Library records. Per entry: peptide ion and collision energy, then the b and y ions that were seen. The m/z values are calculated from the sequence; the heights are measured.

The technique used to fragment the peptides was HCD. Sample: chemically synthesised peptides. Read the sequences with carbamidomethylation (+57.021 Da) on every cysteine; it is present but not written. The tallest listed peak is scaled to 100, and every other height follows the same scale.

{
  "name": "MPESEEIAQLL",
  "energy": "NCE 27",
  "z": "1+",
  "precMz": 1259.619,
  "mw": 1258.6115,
  "peaks": [[229.101, 2, "b(2)+"], [358.143, 9, "b(3)+"], [373.245, 2, "y(3)+"], [444.282, 2, "y(4)+"], [445.175, 5, "b(4)+"], [574.218, 21, "b(5)+"], [703.260, 93, "b(6)+"], [816.344, 90, "b(7)+"], [887.382, 63, "b(8)+"], [1015.440, 100, "b(9)+"], [1128.524, 64, "b(10)+"]]
}

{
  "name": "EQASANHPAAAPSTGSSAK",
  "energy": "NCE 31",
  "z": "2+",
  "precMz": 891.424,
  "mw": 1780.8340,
  "peaks": [[147.113, 7, "y(1)+"], [218.150, 9, "y(2)+"], [258.108, 8, "b(2)+"], [305.182, 11, "y(3)+"], [329.146, 3, "b(3)+"], [392.214, 6, "y(4)+"], [449.235, 9, "y(5)+"], [550.283, 9, "y(6)+"], [591.299, 7, "y(13)++"], [601.258, 3, "b(6)+"], [637.315, 3, "y(7)+"], [648.321, 4, "y(14)++"], [727.355, 8, "y(16)++"], [734.368, 50, "y(8)+"], [738.317, 38, "b(7)+"], [762.874, 8, "y(17)++"], [805.405, 18, "y(9)+"], [818.372, 3, "b(18)++"], [826.903, 4, "y(18)++"], [876.442, 12, "y(10)+"], [906.406, 5, "b(9)+"], [947.479, 8, "y(11)+"], [977.444, 14, "b(10)+"], [1044.532, 100, "y(12)+"], [1048.481, 25, "b(11)+"], [1181.591, 12, "y(13)+"], [1232.565, 3, "b(13)+"], [1295.634, 6, "y(14)+"], [1390.635, 3, "b(15)+"], [1453.703, 3, "y(16)+"], [1564.699, 3, "b(17)+"]]
}

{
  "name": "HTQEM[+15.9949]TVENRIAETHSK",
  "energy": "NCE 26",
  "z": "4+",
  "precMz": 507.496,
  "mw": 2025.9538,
  "peaks": [[147.113, 3, "y(1)+"], [234.145, 4, "y(2)+"], [239.114, 4, "b(2)+"], [248.611, 3, "b(4)++"], [322.129, 26, "b(5)++"], [367.172, 8, "b(3)+"], [372.653, 8, "b(6)++"], [428.562, 4, "y(11)+++"], [462.244, 2, "y(12)+++"], [472.251, 4, "y(4)+"], [476.230, 2, "b(12)+++"], [496.215, 26, "b(4)+"], [511.256, 4, "y(13)+++"], [528.283, 14, "y(9)++"], [554.270, 2, "y(14)+++"], [592.805, 100, "y(10)++"], [601.294, 3, "y(5)+"], [627.623, 2, "b(16)+++"], [642.339, 48, "y(11)++"], [672.331, 3, "y(6)+"], [692.863, 64, "y(12)++"], [744.298, 10, "b(6)+"], [766.380, 3, "y(13)++"]]
}